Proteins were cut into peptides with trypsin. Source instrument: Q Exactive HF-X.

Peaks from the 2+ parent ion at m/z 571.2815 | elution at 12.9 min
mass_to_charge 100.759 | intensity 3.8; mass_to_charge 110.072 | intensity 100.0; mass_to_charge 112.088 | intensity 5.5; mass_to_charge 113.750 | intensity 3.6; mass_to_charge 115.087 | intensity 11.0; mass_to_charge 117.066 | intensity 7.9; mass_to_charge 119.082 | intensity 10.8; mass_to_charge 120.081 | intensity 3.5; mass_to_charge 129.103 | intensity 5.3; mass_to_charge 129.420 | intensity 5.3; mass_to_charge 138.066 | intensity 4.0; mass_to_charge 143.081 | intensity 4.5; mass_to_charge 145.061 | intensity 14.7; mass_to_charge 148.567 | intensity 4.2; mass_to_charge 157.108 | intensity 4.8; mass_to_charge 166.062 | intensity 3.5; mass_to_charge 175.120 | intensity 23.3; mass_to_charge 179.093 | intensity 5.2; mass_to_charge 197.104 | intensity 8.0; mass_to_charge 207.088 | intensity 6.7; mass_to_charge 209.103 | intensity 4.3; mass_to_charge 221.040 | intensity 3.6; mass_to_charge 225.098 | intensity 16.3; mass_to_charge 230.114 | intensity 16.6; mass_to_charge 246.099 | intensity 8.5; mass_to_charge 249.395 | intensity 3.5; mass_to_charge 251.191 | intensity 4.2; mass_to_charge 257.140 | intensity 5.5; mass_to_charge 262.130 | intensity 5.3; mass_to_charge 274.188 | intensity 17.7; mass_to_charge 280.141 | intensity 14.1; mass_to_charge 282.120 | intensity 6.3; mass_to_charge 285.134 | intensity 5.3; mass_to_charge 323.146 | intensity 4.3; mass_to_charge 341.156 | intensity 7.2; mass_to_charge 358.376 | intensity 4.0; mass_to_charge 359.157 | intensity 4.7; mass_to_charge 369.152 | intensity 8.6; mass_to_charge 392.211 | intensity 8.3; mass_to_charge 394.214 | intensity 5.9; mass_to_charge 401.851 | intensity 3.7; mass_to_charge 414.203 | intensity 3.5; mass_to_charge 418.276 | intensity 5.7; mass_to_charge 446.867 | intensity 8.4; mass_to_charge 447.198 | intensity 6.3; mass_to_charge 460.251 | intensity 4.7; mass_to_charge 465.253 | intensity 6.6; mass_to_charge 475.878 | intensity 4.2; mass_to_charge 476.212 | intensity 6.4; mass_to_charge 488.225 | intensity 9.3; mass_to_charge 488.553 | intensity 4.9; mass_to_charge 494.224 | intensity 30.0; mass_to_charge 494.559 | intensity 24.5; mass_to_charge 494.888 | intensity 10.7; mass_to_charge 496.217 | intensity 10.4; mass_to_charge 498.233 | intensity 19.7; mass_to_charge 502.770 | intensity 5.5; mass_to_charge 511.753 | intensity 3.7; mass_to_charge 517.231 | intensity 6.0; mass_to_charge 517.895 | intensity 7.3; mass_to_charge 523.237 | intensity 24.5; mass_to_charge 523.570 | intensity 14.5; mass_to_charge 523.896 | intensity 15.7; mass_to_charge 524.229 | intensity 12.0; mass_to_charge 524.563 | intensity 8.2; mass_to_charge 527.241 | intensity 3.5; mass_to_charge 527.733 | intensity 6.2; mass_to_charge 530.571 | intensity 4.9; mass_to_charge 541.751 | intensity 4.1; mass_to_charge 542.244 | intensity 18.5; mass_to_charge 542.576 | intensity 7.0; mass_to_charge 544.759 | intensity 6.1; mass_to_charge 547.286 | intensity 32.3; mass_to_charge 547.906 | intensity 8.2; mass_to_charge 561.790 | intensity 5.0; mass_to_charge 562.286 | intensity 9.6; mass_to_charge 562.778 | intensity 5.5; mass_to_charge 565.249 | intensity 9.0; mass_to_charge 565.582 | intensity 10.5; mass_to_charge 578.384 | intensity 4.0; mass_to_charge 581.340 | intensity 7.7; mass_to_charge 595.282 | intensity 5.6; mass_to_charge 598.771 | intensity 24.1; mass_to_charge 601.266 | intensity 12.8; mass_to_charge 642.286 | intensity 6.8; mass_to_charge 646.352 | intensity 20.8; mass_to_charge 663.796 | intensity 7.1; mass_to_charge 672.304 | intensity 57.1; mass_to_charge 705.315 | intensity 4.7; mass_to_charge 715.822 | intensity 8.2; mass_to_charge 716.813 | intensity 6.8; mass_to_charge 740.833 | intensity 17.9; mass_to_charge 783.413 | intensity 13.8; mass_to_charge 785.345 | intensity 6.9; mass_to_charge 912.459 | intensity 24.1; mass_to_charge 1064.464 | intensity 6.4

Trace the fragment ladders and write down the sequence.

With a charge of 2+, the precursor at m/z 571.2815 amounts to 1140.548 Da as a neutral molecule.

y ladder (C-terminus first), start = water + proton (19.018):
y1 175.120: +156.102 = R
y2 274.188: +99.068 = V
y 460.251: +186.063 = possibly W, or A + D, or E + G
y 547.286: +87.035 = S
y 646.352: +99.066 = V
y 783.413: +137.061 = H
y 912.459: +129.046 = E
Taking the last y ion from MH+ leaves 229.10 = possibly Q + T

The b-ion series, read from the N-terminus, with a start of 1.007 (one proton):
b2 230.114: +229.107 = possibly Q + T
b3 359.157: +129.043 = E
b4 496.217: +137.060 = H
b5 595.282: +99.065 = V

Combined: {229.107}EHVS{186.063}VR. These steps give only the mass of each gap.

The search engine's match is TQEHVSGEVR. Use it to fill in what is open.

229.107 = TQ (calculated 229.106)
186.063 = GE (calculated 186.064)
Peptide mass: 1140.552 Da (calculated).

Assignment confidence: confident, 99%
Peak labels: immonium H (110.072), immonium R-NH3 (112.088), y(1)-H2O+ (157.108), y(1)+ (175.120), b(2)+ (230.114), y(2)+ (274.188), b(3)+ (359.157), y(7)++ (392.211), y(4)+ (460.251), b(4)+ (496.217), y(9)-H2O++ (511.753), y(5)+ (547.286), parent-H2O++ (562.286), parent-NH3++ (562.778), b(5)+ (595.282), y(6)+ (646.352), y(7)+ (783.413), y(8)+ (912.459)